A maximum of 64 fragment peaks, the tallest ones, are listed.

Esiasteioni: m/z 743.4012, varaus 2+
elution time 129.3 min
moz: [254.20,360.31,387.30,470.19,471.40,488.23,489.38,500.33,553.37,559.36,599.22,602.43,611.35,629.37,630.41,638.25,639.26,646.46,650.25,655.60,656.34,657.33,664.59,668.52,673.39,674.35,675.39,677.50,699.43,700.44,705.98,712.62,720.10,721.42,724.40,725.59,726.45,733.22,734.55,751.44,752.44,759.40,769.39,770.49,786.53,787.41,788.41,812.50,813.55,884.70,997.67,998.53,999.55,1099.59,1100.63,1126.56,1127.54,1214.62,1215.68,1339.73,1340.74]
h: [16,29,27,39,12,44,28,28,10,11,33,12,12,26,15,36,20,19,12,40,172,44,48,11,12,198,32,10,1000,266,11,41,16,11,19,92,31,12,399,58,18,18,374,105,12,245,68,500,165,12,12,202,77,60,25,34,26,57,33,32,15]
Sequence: GTLDTWLPLENVK (high)
PTMs: none; Precursor mass error: +0.2 ppm; Matched intensity: 85%; Bond coverage: 8 of 12; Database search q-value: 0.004; Precursor neutral mass: 1484.788 Da; Peptide ends: one end was not made by the enzyme
Annotated peaks: y6 699.43 | y7 812.50 | precursor-H2O²⁺ 734.55 | b7-H2O 769.39 | y6 M+1 700.44 | b7 787.41 | y8 998.53 | b6 674.35 | b6-H2O 656.34 | y7 M+1 813.55 | b7-H2O M+1 770.49 | y8 M+1 999.55 | b7 M+1 788.41 | y9 1099.59 | y10 1214.62 | y11²⁺ 664.59 | b5 488.23 | b5-H2O 470.19 | b10 1126.56 | y10 M+1 1215.68 | b12 1339.73 | b6 M+1 675.39 | y3 360.31 | b4 387.30 | b10 M+1 1127.54 | y9 M+1 1100.63 | b12 M+1 1340.74

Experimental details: Sample from Magallana gigas. enzyme=trypsin. Fragmentation was done with CID. Low-resolution MS/MS; allow 0.5 m/z on fragment masses.